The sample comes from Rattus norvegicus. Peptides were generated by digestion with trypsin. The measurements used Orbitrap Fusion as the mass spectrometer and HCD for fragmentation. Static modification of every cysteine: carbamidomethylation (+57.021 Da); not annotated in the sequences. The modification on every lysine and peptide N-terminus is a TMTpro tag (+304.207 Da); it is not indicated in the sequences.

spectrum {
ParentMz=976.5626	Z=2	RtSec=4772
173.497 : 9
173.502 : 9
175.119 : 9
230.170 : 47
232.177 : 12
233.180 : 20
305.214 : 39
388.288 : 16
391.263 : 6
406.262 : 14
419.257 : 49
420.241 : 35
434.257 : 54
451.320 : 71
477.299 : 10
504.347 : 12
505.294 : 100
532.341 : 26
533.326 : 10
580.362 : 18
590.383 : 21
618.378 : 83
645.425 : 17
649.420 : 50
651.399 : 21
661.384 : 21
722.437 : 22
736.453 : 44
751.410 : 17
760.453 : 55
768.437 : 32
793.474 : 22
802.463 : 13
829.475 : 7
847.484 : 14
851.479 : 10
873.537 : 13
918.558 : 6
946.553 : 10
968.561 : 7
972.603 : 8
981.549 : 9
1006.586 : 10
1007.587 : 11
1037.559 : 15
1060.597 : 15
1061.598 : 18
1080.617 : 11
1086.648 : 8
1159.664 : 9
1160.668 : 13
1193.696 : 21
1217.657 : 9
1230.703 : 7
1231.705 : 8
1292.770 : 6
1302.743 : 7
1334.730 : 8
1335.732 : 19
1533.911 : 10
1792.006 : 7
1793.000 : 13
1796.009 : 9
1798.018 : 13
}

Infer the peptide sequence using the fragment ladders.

The neutral mass is 1951.111 Da for the 2+ precursor at m/z 976.5626.

Take water plus a proton (19.018) as the start and read the y series from the C-terminus:
y1 451.320: +432.302 = K(+304.21)
y2 580.362: +129.042 = E
y3 651.399: +71.037 = A
y4 722.437: +71.038 = A
y5 793.474: +71.037 = A
y7 1006.586: +213.112 = possibly G + R, or N + V
Beyond the last y ion, up to the whole peptide (MH+): 945.53 = a stretch of undetermined residues

The b ions, taken from the N-terminus, build up from a proton (1.007):
b1 419.257: +418.250 = N with the terminal +304.21
b2 532.341: +113.084 = L/I
b3 645.425: +113.084 = L/I
b4 760.453: +115.028 = D
b5 847.484: +87.031 = S
b6 946.553: +99.069 = V
b7 1060.597: +114.044 = N
b8 1159.664: +99.067 = V
b9 1230.703: +71.039 = A

Matched to NILDSVNVAAAEK, 1951.124 Da calc. The mass differences alone cannot distinguish L from I.

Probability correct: 0.90
Peaks accounted for: {"305.214": "cleaved tag", "391.263": "a1+", "419.257": "b1+", "451.320": "y1+", "504.347": "a2+", "532.341": "b2+", "580.362": "y2+", "645.425": "b3+", "651.399": "y3+", "722.437": "y4+", "760.453": "b4+", "793.474": "y5+", "829.475": "b5-H2O+", "847.484": "b5+", "918.558": "a6+", "946.553": "b6+", "1006.586": "y7+", "1007.587": "y7+ M+1", "1060.597": "b7+", "1061.598": "b7+ M+1", "1159.664": "b8+", "1230.703": "b9+", "1231.705": "b9+ M+1"}